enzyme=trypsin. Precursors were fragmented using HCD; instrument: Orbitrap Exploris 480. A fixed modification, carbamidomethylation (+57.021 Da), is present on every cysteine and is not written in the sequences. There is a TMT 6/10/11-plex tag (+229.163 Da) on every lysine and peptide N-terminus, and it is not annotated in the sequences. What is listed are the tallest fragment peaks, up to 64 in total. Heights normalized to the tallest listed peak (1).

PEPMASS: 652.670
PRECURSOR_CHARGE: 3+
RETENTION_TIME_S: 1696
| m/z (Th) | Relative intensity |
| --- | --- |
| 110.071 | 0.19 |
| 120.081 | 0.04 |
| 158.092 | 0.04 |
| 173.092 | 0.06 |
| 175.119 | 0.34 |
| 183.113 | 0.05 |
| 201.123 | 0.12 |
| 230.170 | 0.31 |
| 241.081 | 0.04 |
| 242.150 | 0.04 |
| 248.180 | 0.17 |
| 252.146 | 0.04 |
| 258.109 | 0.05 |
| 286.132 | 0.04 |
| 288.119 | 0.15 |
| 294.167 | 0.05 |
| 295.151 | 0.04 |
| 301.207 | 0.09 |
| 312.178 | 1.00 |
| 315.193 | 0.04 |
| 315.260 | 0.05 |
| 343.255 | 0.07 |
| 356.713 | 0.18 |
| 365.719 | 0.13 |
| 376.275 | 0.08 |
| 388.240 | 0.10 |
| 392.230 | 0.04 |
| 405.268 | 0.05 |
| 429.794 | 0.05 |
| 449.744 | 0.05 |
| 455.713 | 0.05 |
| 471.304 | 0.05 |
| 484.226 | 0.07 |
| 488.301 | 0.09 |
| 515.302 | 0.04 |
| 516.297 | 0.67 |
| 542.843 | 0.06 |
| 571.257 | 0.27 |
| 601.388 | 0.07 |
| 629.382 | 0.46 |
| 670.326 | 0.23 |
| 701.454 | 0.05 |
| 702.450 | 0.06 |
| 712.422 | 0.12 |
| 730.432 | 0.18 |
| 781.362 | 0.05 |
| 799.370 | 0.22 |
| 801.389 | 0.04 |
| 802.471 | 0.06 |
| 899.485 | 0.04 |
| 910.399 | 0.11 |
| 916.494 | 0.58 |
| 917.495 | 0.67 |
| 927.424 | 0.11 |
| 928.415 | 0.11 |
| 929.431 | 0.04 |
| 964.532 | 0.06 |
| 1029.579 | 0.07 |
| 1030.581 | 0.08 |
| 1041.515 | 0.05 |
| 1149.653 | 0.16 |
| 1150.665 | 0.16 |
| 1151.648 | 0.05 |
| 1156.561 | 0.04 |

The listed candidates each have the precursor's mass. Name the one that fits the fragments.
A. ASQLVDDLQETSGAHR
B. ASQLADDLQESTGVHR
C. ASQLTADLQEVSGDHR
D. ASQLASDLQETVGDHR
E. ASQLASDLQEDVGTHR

ASQLTADLQEVSGDHR, candidate C.

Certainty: high
Peak annotations:
- y1, 175.119
- y2, 312.178
- y4, 484.226
- y5, 571.257
- y5++, 286.132
- y6, 670.326
- y7, 799.370
- y8, 927.424
- b1, 301.207
- b2, 388.240
- b3, 516.297
- b4, 629.382
- b5, 730.432
- b7, 916.494
- b8, 1029.579
- y1-NH3, 158.092
- y2-H2O, 294.167
- y2-NH3, 295.151
- y7-H2O, 781.362
- y8-NH3, 910.399
- b5-H2O, 712.422
- a3, 488.301
- a4, 601.388
- TA internal, 173.092
- QL internal, 242.150
- QE internal, 258.109
- TAD internal, 288.119
- imm H, 110.071
- whole tag, 230.170
- b7 M+1, 917.495
- b8 M+1, 1030.581